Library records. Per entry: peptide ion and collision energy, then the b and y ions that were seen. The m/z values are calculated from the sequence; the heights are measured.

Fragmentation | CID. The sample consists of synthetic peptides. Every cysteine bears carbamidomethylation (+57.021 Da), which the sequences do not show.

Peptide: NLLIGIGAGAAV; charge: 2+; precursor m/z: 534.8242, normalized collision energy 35
(189.123 2%) = y2
(228.134 2%) = b2
(317.182 3%) = y4
(341.218 16%) = b3
(388.219 2%) = y5
(445.241 90%) = y6
(454.302 32%) = b4
(511.324 8%) = b5
(558.325 3%) = y7
(615.346 46%) = y8
(624.408 100%) = b6
(681.429 2%) = b7
(728.430 20%) = y9
(752.466 5%) = b8
(841.514 2%) = y10
(880.525 8%) = b10
(951.562 10%) = b11

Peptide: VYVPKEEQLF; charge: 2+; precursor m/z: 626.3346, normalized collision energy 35
(263.139 42%) = b2
(279.170 5%) = y2
(362.207 30%) = b3
(445.735 2%) = y7++
(487.253 4%) = b8++
(495.269 23%) = y8++
(543.795 19%) = b9++
(576.800 2%) = y9++
(793.409 1%) = y6
(845.440 2%) = b7
(890.462 100%) = y7
(973.499 13%) = b8
(989.530 24%) = y8
(1086.583 5%) = b9

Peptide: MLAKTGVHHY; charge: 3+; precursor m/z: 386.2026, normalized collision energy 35
(182.081 4%) = y1
(245.132 14%) = b2
(306.648 1%) = y5++
(319.140 3%) = y2
(357.172 2%) = y6++
(421.219 6%) = y7++
(456.199 4%) = y3
(456.738 100%) = y8++
(488.263 11%) = b9++
(513.280 95%) = y9++
(612.289 2%) = y5
(713.337 5%) = y6

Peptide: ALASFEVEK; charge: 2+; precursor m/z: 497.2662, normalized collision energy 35
(147.113 2%) = y1
(185.128 29%) = b2
(256.166 10%) = b3
(276.155 2%) = y2
(343.198 6%) = b4
(375.224 3%) = y3
(405.206 7%) = y7++
(461.748 7%) = y8++
(490.266 2%) = b5
(504.266 3%) = y4
(619.309 2%) = b6
(651.335 14%) = y5
(718.377 5%) = b7
(738.367 30%) = y6
(809.404 100%) = y7
(847.420 5%) = b8

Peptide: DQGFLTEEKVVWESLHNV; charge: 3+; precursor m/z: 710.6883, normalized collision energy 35
(244.093 8%) = b2
(301.114 5%) = b3
(369.188 5%) = y3
(442.717 11%) = y7++
(448.183 5%) = b4
(482.272 5%) = y4
(492.251 5%) = y8++
(524.751 3%) = b9++
(561.267 8%) = b5
(569.304 17%) = y5
(574.285 13%) = b10++
(605.833 5%) = y10++
(623.819 22%) = b11++
(662.314 5%) = b6
(670.354 6%) = y11++
(698.347 17%) = y6
(716.859 1%) = b12++
(734.875 4%) = y12++
(781.380 13%) = b13++
(785.399 28%) = y13++
(791.357 2%) = b7
(824.896 6%) = b14++
(841.941 53%) = y14++
(881.438 3%) = b15++
(884.426 48%) = y7
(915.475 12%) = y15++
(920.400 3%) = b8
(943.986 100%) = y16++
(949.968 5%) = b16++
(983.495 10%) = y8
(1006.989 15%) = b17++
(1008.015 10%) = y17++
(1048.495 4%) = b9
(1147.563 10%) = b10
(1246.631 8%) = b11

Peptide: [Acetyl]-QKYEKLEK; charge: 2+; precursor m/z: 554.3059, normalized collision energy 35
(259.171 1%) = y4++
(276.155 6%) = y2
(299.171 2%) = b2
(389.239 11%) = y3
(405.224 2%) = y6++
(462.235 13%) = b3
(469.271 100%) = y7++
(481.253 5%) = b7++
(517.334 27%) = y4
(591.277 8%) = b4
(646.377 24%) = y5
(719.372 8%) = b5
(809.440 86%) = y6
(832.456 10%) = b6
(937.535 37%) = y7
(961.499 24%) = b7